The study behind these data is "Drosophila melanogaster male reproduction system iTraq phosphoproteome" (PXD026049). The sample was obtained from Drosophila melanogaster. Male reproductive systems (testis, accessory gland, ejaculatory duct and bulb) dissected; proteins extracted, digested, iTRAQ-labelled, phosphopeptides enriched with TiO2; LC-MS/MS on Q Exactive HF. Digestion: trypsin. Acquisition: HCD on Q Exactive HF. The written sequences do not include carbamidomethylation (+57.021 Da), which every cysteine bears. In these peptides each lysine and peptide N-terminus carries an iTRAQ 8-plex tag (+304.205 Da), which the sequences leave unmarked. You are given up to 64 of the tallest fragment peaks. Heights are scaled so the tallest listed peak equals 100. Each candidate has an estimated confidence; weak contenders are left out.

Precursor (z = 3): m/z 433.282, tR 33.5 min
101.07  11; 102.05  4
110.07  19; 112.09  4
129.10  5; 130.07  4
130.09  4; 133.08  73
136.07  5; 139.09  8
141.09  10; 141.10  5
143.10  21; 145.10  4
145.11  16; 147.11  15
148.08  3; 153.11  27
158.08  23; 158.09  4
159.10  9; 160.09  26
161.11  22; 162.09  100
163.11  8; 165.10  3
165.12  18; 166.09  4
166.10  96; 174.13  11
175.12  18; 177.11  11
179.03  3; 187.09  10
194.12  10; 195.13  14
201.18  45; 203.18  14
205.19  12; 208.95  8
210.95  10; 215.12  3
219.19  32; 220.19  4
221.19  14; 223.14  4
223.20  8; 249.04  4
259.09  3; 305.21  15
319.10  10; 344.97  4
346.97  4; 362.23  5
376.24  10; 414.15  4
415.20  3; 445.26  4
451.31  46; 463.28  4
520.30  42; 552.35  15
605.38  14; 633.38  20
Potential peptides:
1) GTGLLTK - very likely, 90%
Elemental formula: C44[13C]14H104N14[15N]2O16; Theoretical neutral mass: 1296.8227 Da; Share of listed intensity explained: 17%; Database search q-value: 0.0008; Source protein: Cytosol aminopeptidase (S-Lap4, Q95R35); Location: 484-490; Species: Drosophila melanogaster; Neutral mass: 1296.824 Da; Stretches of unproven order: none
Marked peaks: tag ion = 305.21, b1 = 362.23, b2-18 = 445.26, y1 = 451.31, b2 = 463.28, b3 = 520.30, y2 = 552.35, a4 = 605.38, b4 = 633.38